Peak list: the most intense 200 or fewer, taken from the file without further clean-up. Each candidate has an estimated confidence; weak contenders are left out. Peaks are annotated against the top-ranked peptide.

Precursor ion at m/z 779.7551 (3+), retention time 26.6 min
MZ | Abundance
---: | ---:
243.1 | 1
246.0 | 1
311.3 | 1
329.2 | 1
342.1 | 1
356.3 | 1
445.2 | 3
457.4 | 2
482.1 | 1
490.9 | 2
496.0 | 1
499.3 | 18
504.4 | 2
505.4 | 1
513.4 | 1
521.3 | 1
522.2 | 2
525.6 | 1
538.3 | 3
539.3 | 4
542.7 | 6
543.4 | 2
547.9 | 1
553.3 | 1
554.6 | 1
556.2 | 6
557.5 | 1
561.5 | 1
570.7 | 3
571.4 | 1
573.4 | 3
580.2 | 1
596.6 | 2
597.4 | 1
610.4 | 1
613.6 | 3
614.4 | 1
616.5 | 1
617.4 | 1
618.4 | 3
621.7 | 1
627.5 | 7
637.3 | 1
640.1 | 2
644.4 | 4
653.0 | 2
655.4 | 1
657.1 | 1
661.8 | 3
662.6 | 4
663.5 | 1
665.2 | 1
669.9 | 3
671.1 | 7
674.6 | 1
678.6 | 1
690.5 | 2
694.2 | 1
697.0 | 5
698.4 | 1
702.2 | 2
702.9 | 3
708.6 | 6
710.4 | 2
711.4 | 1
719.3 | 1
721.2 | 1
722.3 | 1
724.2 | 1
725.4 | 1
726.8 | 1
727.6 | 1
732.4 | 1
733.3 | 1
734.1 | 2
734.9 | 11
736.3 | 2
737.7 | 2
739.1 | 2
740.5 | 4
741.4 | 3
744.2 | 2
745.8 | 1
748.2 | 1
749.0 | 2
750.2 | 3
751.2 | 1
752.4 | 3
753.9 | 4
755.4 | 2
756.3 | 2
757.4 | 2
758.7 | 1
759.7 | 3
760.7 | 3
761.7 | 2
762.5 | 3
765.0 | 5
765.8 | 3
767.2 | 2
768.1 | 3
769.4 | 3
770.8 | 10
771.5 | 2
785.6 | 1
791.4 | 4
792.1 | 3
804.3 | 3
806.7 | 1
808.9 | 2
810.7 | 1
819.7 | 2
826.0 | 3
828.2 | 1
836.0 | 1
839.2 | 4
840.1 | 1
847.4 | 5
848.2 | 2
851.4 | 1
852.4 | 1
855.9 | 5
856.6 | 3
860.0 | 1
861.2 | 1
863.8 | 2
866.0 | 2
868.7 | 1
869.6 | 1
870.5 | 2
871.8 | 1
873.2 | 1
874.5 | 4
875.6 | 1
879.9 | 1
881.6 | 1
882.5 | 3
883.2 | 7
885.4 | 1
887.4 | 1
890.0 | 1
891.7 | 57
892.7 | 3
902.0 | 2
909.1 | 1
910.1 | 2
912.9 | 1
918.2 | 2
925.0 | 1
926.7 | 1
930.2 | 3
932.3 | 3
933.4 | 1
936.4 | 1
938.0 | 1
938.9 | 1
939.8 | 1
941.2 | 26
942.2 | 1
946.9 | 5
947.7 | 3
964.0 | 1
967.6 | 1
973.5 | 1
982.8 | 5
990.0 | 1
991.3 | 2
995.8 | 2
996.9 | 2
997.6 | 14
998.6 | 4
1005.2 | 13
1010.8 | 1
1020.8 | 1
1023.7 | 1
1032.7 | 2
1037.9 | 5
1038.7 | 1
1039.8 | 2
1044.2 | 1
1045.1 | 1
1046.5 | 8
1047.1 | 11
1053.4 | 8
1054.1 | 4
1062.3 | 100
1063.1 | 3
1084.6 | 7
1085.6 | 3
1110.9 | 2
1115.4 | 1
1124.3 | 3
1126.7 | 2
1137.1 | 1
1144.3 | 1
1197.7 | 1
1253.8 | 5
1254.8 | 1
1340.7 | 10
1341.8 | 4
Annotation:
445.2  y4
573.4  y5
644.4  y6
997.6  y9
499.3  y9 2+
1084.6  y10
734.9  y13 2+
791.4  y14 2+
891.7  y16 2+
941.2  y17 2+
1005.2  y18 2+
1062.3  y19 2+
1253.8  b11
1340.7  b12
538.3  b5-H2O
539.3  b5-NH3
998.6  y9 M+1
1085.6  y10 M+1
1254.8  b11 M+1
1341.8  b12 M+1
Proposed peptide: TINQVAELRDLSPQQAQAQKV, very high, 99%
PTMs: none
Formula: C99H169N31O34
Calculated mass: 2336.2448 Da
Explained intensity: 43%
Bonds covered: 11 of 20
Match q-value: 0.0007
Protein: Small ribosomal subunit protein uS5 (rpsE, Q4AAF7)
Position in protein: 196-216
Organism: Mesomycoplasma hyopneumoniae
Residues whose order the peaks leave open: T1-I2, A6-E7, R9-L11, P13-Q15, A18-V21

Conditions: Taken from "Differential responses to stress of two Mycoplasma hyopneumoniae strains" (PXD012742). Organisms in this study: Mesomycoplasma hyopneumoniae J and Mesomycoplasma hyopneumoniae 7448. Proteins were proteolysed with trypsin. Spectra were acquired by CID fragmentation; the instrument was LTQ Orbitrap Elite. Expect fragment mass errors of up to 0.5 m/z.